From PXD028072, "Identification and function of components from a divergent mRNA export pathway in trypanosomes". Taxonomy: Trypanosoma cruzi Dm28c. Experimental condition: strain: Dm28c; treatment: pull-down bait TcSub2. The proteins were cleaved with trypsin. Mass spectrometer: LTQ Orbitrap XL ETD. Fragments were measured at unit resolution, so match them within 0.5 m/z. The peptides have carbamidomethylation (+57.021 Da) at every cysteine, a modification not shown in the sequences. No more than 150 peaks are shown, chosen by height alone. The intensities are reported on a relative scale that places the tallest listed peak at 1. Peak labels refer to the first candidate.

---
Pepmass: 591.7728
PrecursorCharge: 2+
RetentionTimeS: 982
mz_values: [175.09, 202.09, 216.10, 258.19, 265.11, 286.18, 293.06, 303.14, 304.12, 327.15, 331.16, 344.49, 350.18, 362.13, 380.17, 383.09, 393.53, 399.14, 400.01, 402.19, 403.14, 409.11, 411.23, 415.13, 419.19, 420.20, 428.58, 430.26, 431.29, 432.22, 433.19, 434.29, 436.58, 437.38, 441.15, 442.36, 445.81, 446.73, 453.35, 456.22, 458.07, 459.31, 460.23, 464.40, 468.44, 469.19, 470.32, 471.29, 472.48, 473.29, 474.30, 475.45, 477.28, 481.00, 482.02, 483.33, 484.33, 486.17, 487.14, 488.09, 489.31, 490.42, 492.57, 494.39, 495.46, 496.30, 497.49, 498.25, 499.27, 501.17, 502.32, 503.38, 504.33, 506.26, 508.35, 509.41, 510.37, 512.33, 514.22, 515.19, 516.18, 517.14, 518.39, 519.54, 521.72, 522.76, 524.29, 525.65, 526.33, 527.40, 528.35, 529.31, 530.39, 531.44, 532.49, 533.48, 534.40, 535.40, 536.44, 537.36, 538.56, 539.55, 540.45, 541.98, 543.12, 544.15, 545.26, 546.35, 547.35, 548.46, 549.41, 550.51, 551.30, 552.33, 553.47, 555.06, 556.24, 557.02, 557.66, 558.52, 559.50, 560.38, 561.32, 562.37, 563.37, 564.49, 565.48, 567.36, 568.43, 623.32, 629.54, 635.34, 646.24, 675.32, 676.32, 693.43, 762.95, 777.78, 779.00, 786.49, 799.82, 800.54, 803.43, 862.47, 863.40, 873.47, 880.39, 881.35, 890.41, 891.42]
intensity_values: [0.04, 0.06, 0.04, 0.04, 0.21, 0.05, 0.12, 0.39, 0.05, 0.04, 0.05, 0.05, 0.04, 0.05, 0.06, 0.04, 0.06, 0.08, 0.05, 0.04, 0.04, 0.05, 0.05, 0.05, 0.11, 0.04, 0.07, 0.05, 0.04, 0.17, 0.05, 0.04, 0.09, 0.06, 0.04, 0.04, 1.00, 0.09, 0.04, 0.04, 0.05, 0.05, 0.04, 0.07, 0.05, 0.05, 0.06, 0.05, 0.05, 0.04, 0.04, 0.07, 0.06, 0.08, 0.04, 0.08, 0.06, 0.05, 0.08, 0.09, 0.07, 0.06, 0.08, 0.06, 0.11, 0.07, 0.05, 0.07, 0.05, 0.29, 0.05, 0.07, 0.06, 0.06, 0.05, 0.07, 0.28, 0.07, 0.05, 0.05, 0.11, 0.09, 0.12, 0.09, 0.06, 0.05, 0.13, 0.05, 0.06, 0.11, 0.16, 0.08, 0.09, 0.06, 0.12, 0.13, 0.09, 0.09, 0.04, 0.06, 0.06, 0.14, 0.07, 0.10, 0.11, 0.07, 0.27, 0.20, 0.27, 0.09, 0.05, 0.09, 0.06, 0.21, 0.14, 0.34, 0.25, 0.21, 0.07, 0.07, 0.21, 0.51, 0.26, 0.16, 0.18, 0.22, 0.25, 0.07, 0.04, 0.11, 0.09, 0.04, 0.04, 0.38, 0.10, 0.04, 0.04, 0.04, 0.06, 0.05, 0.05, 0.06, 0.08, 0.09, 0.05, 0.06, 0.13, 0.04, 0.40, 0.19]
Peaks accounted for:
- y1 +R, 175.09
- y2 +Q, 303.14
- y3 +E, 432.22
- y4 +K, 560.38
- y5 +D, 675.32
- y6 +Q, 803.43
- y7 +S, 890.41
- y7²⁺, 445.81
- y8²⁺ +E, 510.37
- b2 +YE, 293.06
- b3 +S, 380.17
- b7, 880.39
- y2-NH3, 286.18
- b3-H2O, 362.13
- a2, 265.11
- y3 isotope, 433.19
- y5 isotope, 676.32
- b7 isotope, 881.35
- y7 isotope, 891.42
Hits:
  YESQDKEQR: 0.99
Formula: C48H75N15O20 | Calculated mass: 1181.5313 Da | Mass error: -0.2 ppm | Cleavages seen: 8 of 8 | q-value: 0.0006 | Source protein: Glucose-regulated protein 78 (TCDM_07868, V5B942) | Protein's organism: Trypanosoma cruzi | Order not shown by the fragments: none